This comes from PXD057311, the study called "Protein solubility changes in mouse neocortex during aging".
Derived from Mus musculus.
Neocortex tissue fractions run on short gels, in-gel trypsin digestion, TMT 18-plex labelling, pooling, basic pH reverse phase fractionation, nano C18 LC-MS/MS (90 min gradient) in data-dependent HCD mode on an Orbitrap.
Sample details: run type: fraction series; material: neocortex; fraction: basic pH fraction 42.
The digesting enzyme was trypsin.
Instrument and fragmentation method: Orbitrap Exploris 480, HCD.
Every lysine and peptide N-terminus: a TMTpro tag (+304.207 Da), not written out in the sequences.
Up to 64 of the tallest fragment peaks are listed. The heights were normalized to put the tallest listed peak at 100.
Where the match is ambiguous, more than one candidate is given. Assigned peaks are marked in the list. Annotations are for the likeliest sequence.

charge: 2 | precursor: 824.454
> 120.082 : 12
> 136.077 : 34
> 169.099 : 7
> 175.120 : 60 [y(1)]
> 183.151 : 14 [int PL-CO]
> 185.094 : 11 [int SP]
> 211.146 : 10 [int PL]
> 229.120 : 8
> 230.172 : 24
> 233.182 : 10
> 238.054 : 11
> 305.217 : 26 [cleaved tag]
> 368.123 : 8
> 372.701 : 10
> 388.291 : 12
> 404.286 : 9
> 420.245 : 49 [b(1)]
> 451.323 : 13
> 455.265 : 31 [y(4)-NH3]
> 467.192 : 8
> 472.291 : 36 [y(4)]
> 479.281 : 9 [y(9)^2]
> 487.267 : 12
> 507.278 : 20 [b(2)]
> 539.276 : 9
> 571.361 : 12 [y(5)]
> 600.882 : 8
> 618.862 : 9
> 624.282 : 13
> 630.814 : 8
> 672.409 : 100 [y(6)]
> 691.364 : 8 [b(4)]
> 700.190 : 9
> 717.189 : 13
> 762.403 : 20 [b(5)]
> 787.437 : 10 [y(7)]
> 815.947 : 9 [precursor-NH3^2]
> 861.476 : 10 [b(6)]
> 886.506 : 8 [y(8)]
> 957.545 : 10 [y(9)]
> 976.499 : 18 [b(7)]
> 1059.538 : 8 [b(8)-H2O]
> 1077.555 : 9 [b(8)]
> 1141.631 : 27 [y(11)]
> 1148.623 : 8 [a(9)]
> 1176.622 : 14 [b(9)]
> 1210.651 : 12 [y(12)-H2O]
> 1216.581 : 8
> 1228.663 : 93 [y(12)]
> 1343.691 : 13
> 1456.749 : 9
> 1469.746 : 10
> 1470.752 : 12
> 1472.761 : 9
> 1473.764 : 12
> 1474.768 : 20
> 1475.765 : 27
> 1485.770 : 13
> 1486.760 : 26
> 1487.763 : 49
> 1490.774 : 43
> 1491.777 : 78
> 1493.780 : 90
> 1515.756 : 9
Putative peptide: DSPSAVDTVPLSR
Probability correct: 0.99
Elemental formula: C64[13C]7H119N17[15N]2O25
Theoretical neutral mass: 1646.8800 Da
Share of listed intensity explained: 49%
Source protein: GDP-D-glucose phosphorylase 1 (Gdpgp1, Q3TLS3)
Position in protein: 46-58
Protein's organism: Mus musculus
Neutral mass: 1646.893 Da
Residues the ladder does not order: P3-S4, P10-S12